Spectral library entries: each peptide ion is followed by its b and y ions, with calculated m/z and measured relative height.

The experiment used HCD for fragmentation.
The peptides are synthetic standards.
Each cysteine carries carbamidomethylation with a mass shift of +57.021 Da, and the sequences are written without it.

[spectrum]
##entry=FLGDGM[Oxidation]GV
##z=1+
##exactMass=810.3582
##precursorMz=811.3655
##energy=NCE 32
peak_mz int annotation
118.086 24 y_1
175.108 153 y_2
261.160 719 b_2
318.181 253 b_3
322.143 999 y_3
379.165 463 y_4
433.208 397 b_4
494.192 151 y_5
551.213 554 y_6
637.265 144 b_6
664.297 333 y_7
694.286 86 b_7

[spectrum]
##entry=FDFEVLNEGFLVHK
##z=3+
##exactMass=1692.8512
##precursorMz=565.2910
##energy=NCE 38
peak_mz int annotation
147.113 397 y_1
263.103 950 b_2
284.172 999 y_2
383.240 371 y_3
496.324 303 y_4
539.214 144 b_4
643.393 122 y_5
700.414 419 y_6
829.457 345 y_7
943.500 442 y_8
1056.584 227 y_9
1155.652 126 y_10

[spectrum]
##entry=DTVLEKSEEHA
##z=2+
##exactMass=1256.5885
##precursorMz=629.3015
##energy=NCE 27
peak_mz int annotation
217.082 361 b_2
227.114 450 y_2
316.150 512 b_3
356.156 210 y_3
415.188 41 y_7^2+
429.234 296 b_4
471.730 556 y_8^2+
485.199 73 y_4
521.264 721 y_9^2+
558.277 169 b_5
571.788 531 y_10^2+
584.778 999 b_10^2+
686.372 33 b_6
700.326 569 y_6
773.404 60 b_7
829.369 803 y_7
902.447 116 b_8
942.453 826 y_8
1031.489 407 b_9
1041.521 186 y_9

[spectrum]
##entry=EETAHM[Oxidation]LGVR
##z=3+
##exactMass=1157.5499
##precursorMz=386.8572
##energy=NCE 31
peak_mz int annotation
175.119 333 y_1
222.650 14 y_4^2+
259.092 65 b_2
274.187 145 y_2
296.168 72 y_5^2+
331.209 999 y_3
364.697 346 y_6^2+
400.216 155 y_7^2+
444.293 563 y_4
450.740 70 y_8^2+
591.328 187 y_5
728.387 51 y_6
799.424 19 y_7

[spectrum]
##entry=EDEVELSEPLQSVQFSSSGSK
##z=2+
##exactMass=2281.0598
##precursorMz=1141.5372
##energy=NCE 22
peak_mz int annotation
147.113 3 y_1
234.145 4 y_2
291.166 15 y_3
374.119 28 b_3
378.198 20 y_4
465.230 23 y_5
473.188 40 b_4
552.262 56 y_6
602.230 78 b_5
676.346 5 y_13^2+
699.331 49 y_7
715.314 110 b_6
802.346 55 b_7
827.389 80 y_8
840.926 12 y_16^2+
905.447 43 y_17^2+
926.458 26 y_9
931.389 118 b_8
954.981 17 y_18^2+
1013.490 102 y_10
1019.502 6 y_19^2+
1141.526 999 b_10
1141.548 999 y_11
1254.632 10 y_12
1269.584 29 b_11
1351.685 530 y_13
1356.617 13 b_12
1455.685 5 b_13
1480.728 107 y_14
1567.760 170 y_15
1583.744 18 b_14
1680.844 62 y_16
1730.812 22 b_15
1809.886 39 y_17
1817.844 6 b_16

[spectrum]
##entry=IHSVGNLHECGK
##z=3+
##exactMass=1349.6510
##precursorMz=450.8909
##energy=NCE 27
peak_mz int annotation
147.113 28 y_1
204.134 45 y_2
251.150 535 b_2
304.661 6 b_6^2+
315.637 122 y_5^2+
338.182 50 b_3
364.165 101 y_3
372.179 45 y_6^2+
429.733 21 b_8^2+
437.251 5 b_4
457.711 316 y_8^2+
493.208 198 y_4
507.245 156 y_9^2+
550.761 999 y_10^2+
574.269 4 b_10^2+
602.780 36 b_11^2+
608.315 130 b_6
619.291 196 y_11^2+
630.266 224 y_5
721.399 34 b_7
743.350 47 y_6
857.393 27 y_7
914.415 221 y_8
1013.483 14 y_9
1100.515 12 y_10

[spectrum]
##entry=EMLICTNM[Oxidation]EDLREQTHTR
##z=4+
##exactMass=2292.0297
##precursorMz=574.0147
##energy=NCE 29
peak_mz int annotation
175.119 100 y_1
207.116 30 y_3^2+
261.090 182 b_2
347.525 49 y_8^3+
374.174 109 b_3
464.241 62 y_7^2+
477.893 34 y_11^3+
514.273 48 y_4
515.907 91 y_12^3+
520.783 530 y_8^2+
549.590 158 y_13^3+
578.297 146 y_9^2+
602.933 999 y_14^3+
640.628 179 y_15^3+
642.818 215 y_10^2+
716.336 189 y_11^2+
773.357 419 y_12^2+
823.881 347 y_13^2+
903.897 360 y_14^2+

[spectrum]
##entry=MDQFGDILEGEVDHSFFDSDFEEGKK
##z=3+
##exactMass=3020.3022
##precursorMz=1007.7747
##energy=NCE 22
peak_mz int annotation
247.075 235 b_2
332.229 68 y_3
375.133 999 b_3
461.272 65 y_4
522.202 432 b_4
579.223 83 b_5
694.250 231 b_6
718.322 48 y_12^2+
737.383 124 y_6
786.852 130 y_13^2+
807.334 232 b_7
844.365 51 y_14^2+
893.900 51 y_15^2+
920.418 889 b_8
939.442 132 y_8
986.932 386 y_17^2+
1049.461 111 b_9
1051.453 411 y_18^2+
1054.469 73 y_9
1107.995 466 y_19^2+
1164.537 190 y_20^2+
1201.537 71 y_10
1222.050 169 y_21^2+
1250.561 601 y_22^2+
1324.095 427 y_23^2+

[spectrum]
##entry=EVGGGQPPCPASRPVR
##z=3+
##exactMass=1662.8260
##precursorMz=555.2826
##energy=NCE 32
peak_mz int annotation
175.119 43 y_1
186.124 11 y_3^2+
229.118 38 b_2
371.240 14 y_3
391.735 29 y_7^2+
471.751 32 y_8^2+
520.277 169 y_9^2+
528.241 16 b_6
568.803 999 y_10^2+
632.833 31 y_11^2+
661.343 63 y_12^2+
689.854 70 y_13^2+
718.365 565 y_14^2+
782.463 9 y_7
1039.547 11 y_9

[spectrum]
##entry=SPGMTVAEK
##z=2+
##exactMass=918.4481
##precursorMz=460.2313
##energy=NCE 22
peak_mz int annotation
147.113 49 y_1
185.092 231 b_2
242.114 66 b_3
274.158 1 y_5^2+
276.155 20 y_2
339.678 3 y_6^2+
347.193 39 y_3
368.189 12 y_7^2+
373.154 55 b_4
416.715 999 y_8^2+
446.261 35 y_4
474.202 14 b_5
547.309 172 y_5
573.270 13 b_6
644.307 10 b_7
678.349 65 y_6
735.371 460 y_7
773.350 22 b_8
832.423 28 y_8

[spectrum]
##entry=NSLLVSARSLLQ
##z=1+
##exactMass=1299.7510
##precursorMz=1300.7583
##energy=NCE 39
peak_mz int annotation
147.076 45 y_1
202.082 283 b_2
260.160 64 y_2
315.166 999 b_3
428.250 416 b_4
527.319 111 b_5
614.351 39 b_6
616.378 47 y_5
687.415 37 y_6
774.447 36 y_7
841.489 124 b_8
928.521 45 b_9
1041.605 39 b_10
1099.683 19 y_10
1154.689 81 b_11

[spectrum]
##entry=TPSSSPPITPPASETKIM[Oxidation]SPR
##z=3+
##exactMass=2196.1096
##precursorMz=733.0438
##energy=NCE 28
peak_mz int annotation
175.119 25 y_1
180.106 10 y_3^2+
199.108 125 b_2
286.140 26 b_3
373.172 70 b_4
460.204 199 b_5
616.819 56 y_11^2+
619.323 56 y_5
665.345 442 y_12^2+
715.869 83 y_13^2+
767.393 36 b_8
820.937 153 y_15^2+
868.441 111 b_9
869.464 999 y_16^2+
956.496 56 y_18^2+
965.494 22 b_10
1000.012 78 y_19^2+
1232.630 59 y_11
1329.683 86 y_12